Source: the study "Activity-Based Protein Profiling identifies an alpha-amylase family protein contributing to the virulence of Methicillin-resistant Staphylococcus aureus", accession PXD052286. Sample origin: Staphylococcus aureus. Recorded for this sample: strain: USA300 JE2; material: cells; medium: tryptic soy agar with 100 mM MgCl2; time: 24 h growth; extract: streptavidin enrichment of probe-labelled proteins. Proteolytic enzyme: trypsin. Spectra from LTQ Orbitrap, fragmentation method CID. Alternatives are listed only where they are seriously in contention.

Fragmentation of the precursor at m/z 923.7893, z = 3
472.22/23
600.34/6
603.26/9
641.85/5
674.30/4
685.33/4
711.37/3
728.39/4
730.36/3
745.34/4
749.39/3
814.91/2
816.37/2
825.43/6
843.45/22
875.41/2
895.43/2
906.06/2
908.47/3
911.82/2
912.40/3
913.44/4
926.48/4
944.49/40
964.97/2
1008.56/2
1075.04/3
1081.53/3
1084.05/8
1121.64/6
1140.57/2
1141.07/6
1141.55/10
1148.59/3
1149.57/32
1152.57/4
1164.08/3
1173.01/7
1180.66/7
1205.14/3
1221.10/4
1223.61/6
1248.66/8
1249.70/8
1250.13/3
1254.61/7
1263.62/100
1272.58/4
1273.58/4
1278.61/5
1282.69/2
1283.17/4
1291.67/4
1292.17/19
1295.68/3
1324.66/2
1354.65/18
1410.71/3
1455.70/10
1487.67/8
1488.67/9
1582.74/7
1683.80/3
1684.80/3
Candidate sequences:
* EKETEIITPQISQMPVEAAAMPMPQ, near certain, 99%
PTMs: none
Mass error: +0.9 ppm
Specificity: one end was not made by the enzyme
Order not shown by the fragments: E1-I6, P9-I11, S12-Q13, P15-E17, P22-M23, P24-Q25
Peak assignments:
472.22,y_4
603.26,y_5
641.85,b_11²⁺
674.30,y_6
685.33,internal PQISQM
730.36,b_6
745.34,y_7
749.39,b_13²⁺
814.91,b_14²⁺
816.37,y_8
825.43,b_7-H2O
843.45,b_7
926.48,b_8-H2O
944.49,b_8
1075.04,b_20-H2O²⁺
1084.05,b_20²⁺
1140.57,b_21-H2O²⁺
1141.07,b_21-NH3²⁺
1149.57,b_21²⁺
1152.57,b_10-NH3
1254.61,b_23-H2O²⁺
1263.62,b_23²⁺
1272.58,y_12
1273.58,y_12 iso1
1282.69,b_11
1487.67,y_14
1488.67,y_14 iso1
1582.74,y_15-H2O